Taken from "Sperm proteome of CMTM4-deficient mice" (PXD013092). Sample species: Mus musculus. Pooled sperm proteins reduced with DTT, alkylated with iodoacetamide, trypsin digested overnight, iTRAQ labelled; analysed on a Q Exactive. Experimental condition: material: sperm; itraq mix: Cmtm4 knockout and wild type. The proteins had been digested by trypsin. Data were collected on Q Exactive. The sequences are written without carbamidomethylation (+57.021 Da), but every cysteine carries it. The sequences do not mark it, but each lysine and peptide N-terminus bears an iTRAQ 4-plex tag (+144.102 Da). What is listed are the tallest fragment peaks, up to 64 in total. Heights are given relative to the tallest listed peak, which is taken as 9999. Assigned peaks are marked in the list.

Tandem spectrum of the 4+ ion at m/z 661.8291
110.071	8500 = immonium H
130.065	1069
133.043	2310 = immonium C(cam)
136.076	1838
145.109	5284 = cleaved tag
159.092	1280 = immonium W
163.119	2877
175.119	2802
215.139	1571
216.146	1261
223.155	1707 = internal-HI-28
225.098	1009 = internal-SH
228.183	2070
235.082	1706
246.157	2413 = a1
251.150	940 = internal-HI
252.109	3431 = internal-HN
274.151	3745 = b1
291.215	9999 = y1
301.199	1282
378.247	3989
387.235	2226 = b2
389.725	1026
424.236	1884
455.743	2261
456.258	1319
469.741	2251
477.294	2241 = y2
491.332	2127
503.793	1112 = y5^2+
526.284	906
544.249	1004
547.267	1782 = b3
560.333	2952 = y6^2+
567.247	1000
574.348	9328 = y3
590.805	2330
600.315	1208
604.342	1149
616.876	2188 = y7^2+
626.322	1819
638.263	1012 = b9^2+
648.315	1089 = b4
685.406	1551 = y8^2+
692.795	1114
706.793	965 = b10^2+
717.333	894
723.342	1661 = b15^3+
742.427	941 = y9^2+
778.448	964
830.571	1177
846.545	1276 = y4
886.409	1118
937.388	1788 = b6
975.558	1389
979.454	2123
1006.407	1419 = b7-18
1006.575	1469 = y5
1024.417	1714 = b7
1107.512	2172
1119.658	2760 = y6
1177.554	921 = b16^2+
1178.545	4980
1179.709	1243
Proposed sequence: EICTCESHNHILCKPWK [90%]
Elemental formula: C106[13C]9H182N31[15N]3O31S3; Calculated mass: 2643.3085 Da; Precursor mass error: -8.0 ppm; Explained intensity: 58%; Bond coverage: 15 of 16; Observed mass: 2643.287 Da; Residues whose order the peaks leave open: C5-E6